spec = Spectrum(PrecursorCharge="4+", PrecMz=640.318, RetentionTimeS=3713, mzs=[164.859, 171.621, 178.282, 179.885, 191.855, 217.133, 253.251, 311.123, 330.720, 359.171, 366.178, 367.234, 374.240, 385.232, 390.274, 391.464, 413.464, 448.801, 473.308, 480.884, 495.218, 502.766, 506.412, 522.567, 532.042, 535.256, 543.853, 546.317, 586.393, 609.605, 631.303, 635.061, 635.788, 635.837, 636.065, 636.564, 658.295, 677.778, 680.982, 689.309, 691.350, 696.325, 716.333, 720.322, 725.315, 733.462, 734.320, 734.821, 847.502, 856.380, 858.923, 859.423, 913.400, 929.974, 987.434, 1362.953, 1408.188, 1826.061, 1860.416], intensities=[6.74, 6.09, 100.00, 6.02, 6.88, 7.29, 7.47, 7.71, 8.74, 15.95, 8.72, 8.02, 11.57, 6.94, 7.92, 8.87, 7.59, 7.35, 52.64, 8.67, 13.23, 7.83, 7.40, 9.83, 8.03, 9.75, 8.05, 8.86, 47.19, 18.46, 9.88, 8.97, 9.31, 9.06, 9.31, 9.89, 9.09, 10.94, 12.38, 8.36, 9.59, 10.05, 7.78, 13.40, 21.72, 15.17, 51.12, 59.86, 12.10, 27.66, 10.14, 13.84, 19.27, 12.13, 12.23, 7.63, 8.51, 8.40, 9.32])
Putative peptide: VHEEPM[Oxidation]NYNHSLPFNFIVNLK (0.90)
Modifications: oxidation on M6
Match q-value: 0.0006
From protein: SPbeta prophage-derived glycosyltransferase SunS (sunS, O31986)
Location: 196-216
Organism: Bacillus subtilis
Neutral mass: 2557.243 Da
Order not shown by the fragments: V1-E3, P5-S11, P13-F14, N19-K21
Peaks accounted for: 359.171 [internal-PFN], 366.178 [b3], 367.234 [y6++], 374.240 [y3], 473.308 [y4], 495.218 [b4], 546.317 [y9++], 586.393 [y5], 636.065 [p-NH3++++], 658.295 [b16+++], 677.778 [b11++], 725.315 [b12-H2O++], 733.462 [y6], 734.320 [b12++], 734.821 [b12++ isotope], 847.502 [y7], 856.380 [b14++], 913.400 [b15++]

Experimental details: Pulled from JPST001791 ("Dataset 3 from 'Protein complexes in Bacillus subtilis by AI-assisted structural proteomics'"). The sample under study is from Bacillus subtilis subsp. subtilis str. 168. Sample conditions: strain: 168; material: cells, soluble proteome; treatment: in-cell crosslinking with DSSO; extract: crosslinked peptides enriched by cation exchange and size exclusion chromatography. The protease here was trypsin. The mass spectrometer used for acquisition was Orbitrap Fusion Lumos.